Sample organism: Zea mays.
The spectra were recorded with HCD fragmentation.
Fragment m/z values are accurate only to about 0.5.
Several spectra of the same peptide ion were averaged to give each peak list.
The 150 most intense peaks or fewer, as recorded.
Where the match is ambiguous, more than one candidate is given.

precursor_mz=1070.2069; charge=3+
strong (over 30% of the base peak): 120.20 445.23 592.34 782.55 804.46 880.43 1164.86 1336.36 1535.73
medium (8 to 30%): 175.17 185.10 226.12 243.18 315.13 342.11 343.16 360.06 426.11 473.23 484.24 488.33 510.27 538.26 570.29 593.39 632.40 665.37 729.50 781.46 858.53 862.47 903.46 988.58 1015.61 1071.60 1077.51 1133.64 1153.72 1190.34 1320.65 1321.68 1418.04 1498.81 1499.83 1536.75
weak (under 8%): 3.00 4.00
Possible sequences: {"AGVFYDKVSNVTIWGNHSTTQVPDFLNAK": "90%"}
PTMs: none
Chemical formula: C146H218N38O44
Monoisotopic mass: 3207.5989 Da
Cleavages seen: 12 of 28
Protein: Malate dehydrogenase [NADP], chloroplastic (P15719)
Order not fixed by the main ion series: A1-F4, D6-K7, N10-N16, T19-Q21, P23-D24, L26-K29
Identified fragments:
immonium F: 120.20
y3-NH3: 315.13
y4: 445.23
b9^2+: 484.24
a5: 510.27
b5: 538.26
y5: 592.34
y5 isotope: 593.39
y13^2+: 729.50
b7: 781.46
y7: 804.46
b8-H2O: 862.47
b8: 880.43
y8: 903.46
b18^2+: 988.58
b21^2+: 1153.72
y21^2+: 1164.86
y12: 1320.65
y12 isotope: 1321.68
y24^2+: 1336.36
y25^2+: 1418.04